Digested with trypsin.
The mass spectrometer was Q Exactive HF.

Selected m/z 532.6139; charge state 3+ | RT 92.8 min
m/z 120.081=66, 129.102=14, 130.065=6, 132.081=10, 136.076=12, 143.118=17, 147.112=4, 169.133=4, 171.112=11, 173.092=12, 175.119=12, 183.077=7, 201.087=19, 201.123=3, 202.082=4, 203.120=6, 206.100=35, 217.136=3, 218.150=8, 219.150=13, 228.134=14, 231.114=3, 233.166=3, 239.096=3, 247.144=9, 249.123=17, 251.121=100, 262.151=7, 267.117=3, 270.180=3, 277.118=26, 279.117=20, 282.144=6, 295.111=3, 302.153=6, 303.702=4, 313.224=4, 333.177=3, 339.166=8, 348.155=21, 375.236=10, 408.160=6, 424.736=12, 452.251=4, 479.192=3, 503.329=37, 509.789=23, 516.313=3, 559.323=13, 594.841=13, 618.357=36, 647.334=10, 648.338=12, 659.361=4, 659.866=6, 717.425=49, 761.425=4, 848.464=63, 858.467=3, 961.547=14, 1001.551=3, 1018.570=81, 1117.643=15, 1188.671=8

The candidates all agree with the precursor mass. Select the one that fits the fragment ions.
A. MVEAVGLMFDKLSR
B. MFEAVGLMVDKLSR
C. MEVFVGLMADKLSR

B = MFEAVGLMVDKLSR. The b and y ions that match come to 6 for A, 19 for B and 5 for C.

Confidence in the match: 99%
Annotated peaks: 251.121 a2, 1018.570 y9, 120.081 imm(F), 848.464 y7, 717.425 y6, 503.329 y4, 618.357 y5, 277.118 internal FE, 509.789 y9^2, 348.155 internal FEA, 279.117 b2, 201.087 internal EA, 143.118 internal AV-CO, 249.123 internal FE-CO, 1117.643 y10, 961.547 y8, 228.134 internal AVG, 594.841 y11^2, 559.323 y10^2, 175.119 y1, 424.736 y7^2, 173.092 internal EA-CO, 171.112 internal AV, 375.236 y3, 1188.671 y11, 183.077 internal EA-H2O, 262.151 y2, 302.153 internal GLM, 408.160 b3, 203.120 internal MV-CO, 659.361 y12^2, 1001.551 y9-NH3, 270.180 internal VGL, 479.192 b4, 201.123 internal LS, 231.114 internal MV